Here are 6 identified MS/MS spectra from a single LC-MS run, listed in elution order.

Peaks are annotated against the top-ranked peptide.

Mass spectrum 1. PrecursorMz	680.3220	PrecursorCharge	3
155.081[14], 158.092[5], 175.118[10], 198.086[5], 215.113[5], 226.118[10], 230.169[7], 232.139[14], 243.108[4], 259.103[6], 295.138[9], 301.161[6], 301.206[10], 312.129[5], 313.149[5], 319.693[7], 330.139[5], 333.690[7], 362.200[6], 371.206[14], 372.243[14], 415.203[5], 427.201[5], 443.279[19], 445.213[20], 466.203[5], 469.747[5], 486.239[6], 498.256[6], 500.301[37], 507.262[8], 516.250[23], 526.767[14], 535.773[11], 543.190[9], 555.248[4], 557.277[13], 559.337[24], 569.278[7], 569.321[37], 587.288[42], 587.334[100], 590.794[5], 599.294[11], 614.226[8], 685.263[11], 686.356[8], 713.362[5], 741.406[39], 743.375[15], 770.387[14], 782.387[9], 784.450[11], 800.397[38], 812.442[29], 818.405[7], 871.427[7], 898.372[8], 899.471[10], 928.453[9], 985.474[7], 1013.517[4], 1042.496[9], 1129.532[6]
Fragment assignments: y1 +R (175.118), y2 +G (232.139), y5 +GSS[Phospho] (543.190), y6 +A (614.226), y7 +A (685.263), y10 +GGV (898.372), b1 +[TMT6plex]-A (301.206), b2 +A (372.243), b3 +A (443.279), b4 +G (500.301), b5 +S (587.334), b7 +PG (741.406), b8 +A (812.442), b9 +S (899.471), b11 +GG (1013.517), y1-NH3 (158.092), y2-NH3 (215.113), y3-H3PO4 (301.161), y5-H3PO4 (445.213), y6-H3PO4 (516.250), y7-H3PO4 (587.288), y8-H3PO4 (686.356), y9-H3PO4 (743.375), y10-H3PO4 (800.397), y11-H3PO4 (871.427), y12-H3PO4 (928.453), y13-H3PO4 (985.474), y14-H3PO4 (1042.496), y15-H3PO4 (1129.532), b5-H2O (569.321), a5 (559.337), a8 (784.450), internal-PG (155.081), internal-PGA (226.118), internal-GGGA (243.108), internal-SGGG (259.103), internal-AGSP (313.149), intact tag (230.169)
What it could be: {"[TMT6plex]-AAAGSPGASGGGAGGVAAGSS[Phospho]GR": 0.95}

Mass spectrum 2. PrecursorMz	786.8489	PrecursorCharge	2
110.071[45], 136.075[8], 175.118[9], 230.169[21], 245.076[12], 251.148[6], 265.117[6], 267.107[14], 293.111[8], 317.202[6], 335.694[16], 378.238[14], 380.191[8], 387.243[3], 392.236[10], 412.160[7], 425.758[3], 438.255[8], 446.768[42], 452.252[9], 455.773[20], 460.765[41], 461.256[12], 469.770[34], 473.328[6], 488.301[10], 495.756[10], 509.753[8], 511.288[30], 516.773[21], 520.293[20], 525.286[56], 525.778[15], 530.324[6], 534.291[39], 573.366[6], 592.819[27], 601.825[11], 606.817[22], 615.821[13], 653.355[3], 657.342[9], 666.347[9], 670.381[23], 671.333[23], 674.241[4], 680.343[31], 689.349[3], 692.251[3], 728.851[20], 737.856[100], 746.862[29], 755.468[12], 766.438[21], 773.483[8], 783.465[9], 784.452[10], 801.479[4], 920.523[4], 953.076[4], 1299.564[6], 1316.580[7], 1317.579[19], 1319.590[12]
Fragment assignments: y5 (692.251), b1 +[TMT6plex]-S (317.202), b3 +GR (530.324), b7++ (509.753), y2-H2O (245.076), y5-H2O (674.241), b5-H3PO4 (670.381), b5-H3PO4++ (335.694), b6-H3PO4 (783.465), b6-H3PO4++ (392.236), b7-H3PO4 (920.523), b7-H3PO4++ (460.765), b8-H3PO4++ (525.286), b9-H3PO4++ (606.817), b10-H3PO4++ (671.333), p-H3PO4++ (737.856), internal-LHE (380.191), imm. H (110.071), imm. Y (136.075), intact tag (230.169)
What it could be: {"[TMT6plex]-SGRAS[Phospho]LHEYED": 0.98}

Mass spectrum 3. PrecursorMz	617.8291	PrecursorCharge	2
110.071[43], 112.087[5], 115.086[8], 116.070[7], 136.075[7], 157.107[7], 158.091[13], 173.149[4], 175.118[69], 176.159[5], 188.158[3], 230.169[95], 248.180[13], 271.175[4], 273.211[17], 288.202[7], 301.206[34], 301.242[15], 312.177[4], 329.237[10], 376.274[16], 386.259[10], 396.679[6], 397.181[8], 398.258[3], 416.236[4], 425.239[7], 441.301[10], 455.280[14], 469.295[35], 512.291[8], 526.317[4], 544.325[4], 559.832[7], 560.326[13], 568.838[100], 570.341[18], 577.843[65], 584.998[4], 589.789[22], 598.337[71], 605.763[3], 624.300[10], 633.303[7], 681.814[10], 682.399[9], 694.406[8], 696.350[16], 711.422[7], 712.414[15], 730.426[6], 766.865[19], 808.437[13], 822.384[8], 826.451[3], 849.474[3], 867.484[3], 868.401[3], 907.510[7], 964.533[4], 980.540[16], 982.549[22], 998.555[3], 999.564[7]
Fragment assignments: y1 +R (175.118), y2 +L (288.202), y4 +SH (512.291), y6 +AV (682.399), b1 +[TMT6plex]-V (329.237), b2 +G (386.259), y1-H2O (157.107), y1-NH3 (158.091), y2-NH3 (271.175), y8-H3PO4 (808.437), b3-H3PO4 (455.280), b4-H3PO4 (526.317), b6-H3PO4 (712.414), b7-H3PO4 (849.474), b7-H3PO4++ (425.239), a1 (301.242), p-H3PO4++ (568.838), imm. H (110.071), imm. R-NH3 (112.087), intact tag (230.169)
What it could be: {"[TMT6plex]-VGS[Phospho]AVSHLR": 0.99}

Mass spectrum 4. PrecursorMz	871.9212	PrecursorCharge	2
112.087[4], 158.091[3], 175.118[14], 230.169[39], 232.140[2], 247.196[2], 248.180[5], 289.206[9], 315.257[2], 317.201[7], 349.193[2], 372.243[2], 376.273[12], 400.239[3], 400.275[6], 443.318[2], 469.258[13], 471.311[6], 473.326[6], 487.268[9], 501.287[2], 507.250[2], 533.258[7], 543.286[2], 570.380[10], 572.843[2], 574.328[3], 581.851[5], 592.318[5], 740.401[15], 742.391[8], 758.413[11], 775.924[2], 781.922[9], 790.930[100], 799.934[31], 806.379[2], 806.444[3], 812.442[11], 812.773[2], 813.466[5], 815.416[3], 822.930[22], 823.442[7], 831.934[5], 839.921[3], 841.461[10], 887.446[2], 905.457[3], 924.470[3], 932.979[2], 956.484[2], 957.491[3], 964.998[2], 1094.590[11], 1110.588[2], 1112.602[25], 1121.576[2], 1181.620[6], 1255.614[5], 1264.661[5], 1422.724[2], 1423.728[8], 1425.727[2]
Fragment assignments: y1 +R (175.118), y2 +G (232.140), y6 (574.328), y8 +PS (758.413), y12 (1112.602), b1 +[TMT6plex]-S (317.201), y1-NH3 (158.091), y8-H2O (740.401), y12-H2O (1094.590), y13-H3PO4 (1181.620), b2-CH4SO (400.239), b3-H3PO4 (533.258), b7-H3PO4 (887.446), a1 (289.206), p-H3PO4++ (822.930), p-CH4SO++ (839.921), imm. R-NH3 (112.087), intact tag (230.169)
What it could be: {"[TMT6plex]-SM[Oxidation]S[Phospho]PSAVPSAASLGR": 0.90, "[TMT6plex]-SM[Oxidation]SPSAVPS[Phospho]AASLGR": 0.05}
Localization is not certain.

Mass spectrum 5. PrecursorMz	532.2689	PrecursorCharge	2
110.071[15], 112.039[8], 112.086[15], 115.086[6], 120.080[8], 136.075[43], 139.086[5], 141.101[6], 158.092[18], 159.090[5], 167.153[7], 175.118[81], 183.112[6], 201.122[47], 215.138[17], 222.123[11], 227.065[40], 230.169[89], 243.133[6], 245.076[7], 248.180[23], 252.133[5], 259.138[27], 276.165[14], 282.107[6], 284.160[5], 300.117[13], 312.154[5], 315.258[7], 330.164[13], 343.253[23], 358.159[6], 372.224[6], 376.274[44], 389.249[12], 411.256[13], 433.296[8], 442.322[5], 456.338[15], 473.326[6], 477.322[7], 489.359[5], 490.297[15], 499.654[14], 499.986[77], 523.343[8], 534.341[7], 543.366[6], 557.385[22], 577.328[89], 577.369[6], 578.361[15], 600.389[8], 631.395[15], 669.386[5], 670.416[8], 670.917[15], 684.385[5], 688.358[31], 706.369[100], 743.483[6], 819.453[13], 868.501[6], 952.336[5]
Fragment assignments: y1 +R (175.118), y2 +T (276.165), y3 +L (389.249), y4 +T (490.297), y5 +S (577.328), y6 +E (706.369), y7 +I (819.453), b2 +[Acetyl]-SD (245.076), b3 +I (358.159), y1-NH3 (158.092), y2-NH3 (259.138), y3-NH3 (372.224), y6-H2O (688.358), b2-H2O (227.065), a3 (330.164), imm. R-NH3 (112.086)
What it could be: {"[Acetyl]-SDIESTLTR": 0.99}

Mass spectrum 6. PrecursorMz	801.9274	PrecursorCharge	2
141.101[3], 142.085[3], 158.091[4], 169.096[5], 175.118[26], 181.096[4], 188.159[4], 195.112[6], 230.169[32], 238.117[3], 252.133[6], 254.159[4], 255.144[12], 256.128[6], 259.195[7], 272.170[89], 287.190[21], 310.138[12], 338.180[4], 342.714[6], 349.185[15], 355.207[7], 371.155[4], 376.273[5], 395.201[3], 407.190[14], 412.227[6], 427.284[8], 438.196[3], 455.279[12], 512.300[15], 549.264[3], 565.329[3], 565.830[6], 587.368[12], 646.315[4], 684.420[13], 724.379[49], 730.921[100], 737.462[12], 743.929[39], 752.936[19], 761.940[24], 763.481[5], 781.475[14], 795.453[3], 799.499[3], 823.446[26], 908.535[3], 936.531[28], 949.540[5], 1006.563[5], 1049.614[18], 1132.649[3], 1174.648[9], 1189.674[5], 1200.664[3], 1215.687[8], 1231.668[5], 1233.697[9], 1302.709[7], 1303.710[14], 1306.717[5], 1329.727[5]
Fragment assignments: y1 +R (175.118), y2 +P (272.170), b1 +[TMT6plex]-G (287.190), b3 +PA (455.279), b4 +G (512.300), b6 +PD (724.379), b7 +V (823.446), b8 +L (936.531), b9 +L (1049.614), y1-NH3 (158.091), y2-H2O (254.159), y2-NH3 (255.144), y3-H3PO4 (355.207), b10-H2O (1132.649), b11-H3PO4 (1233.697), a1 (259.195), a3 (427.284), a7 (795.453), a8 (908.535), p-H3PO4++ (752.936), internal-PA-CO (141.101), internal-PA (169.096), internal-PAGPD (438.196), intact tag (230.169)
What it could be: {"[TMT6plex]-GPAGPDVLLTT[Phospho]PR": 0.98}

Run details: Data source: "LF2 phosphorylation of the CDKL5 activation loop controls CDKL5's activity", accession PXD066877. Material from Chlamydomonas reinhardtii was analysed. Sample details: method: TMT 6-plex, Q Exactive Plus. Peptides were produced with trypsin as the protease. Fragmentation was carried out by HCD.